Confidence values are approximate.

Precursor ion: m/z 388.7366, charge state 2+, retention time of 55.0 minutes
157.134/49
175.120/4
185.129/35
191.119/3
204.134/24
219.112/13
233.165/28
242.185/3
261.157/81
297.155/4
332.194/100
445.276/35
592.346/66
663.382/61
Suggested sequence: IAFIAGGK
Estimated confidence: 99%
Mods: none
Chemical formula: C37H61N9O9
Theoretical neutral mass: 775.4592 Da
Intensity explained: 92%
Bonds covered: 6 of 7
Protein: ABC transporter (THAPSDRAFT_22016, B8BWG8)
Position in protein: 1028-1035
Order taken from the database: G7-K8
Peaks accounted for: 204.134 [y2]; 261.157 [y3]; 592.346 [y6]; 663.382 [y7]; 185.129 [b2]; 332.194 [b3]; 445.276 [b4]; 157.134 [a2]; 191.119 [AF-CO internal]; 219.112 [AF internal]

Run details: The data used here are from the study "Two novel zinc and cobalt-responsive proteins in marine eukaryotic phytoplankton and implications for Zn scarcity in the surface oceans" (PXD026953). Experimental condition: organism: Thalassiosira pseudonana; strain: CCMP1335; material: whole cells; treatment: cobalt added (no zinc); time: log phase; medium: EDTA-buffered trace metal seawater medium. Proteins were subjected to digestion with trypsin. Measured on Q Exactive.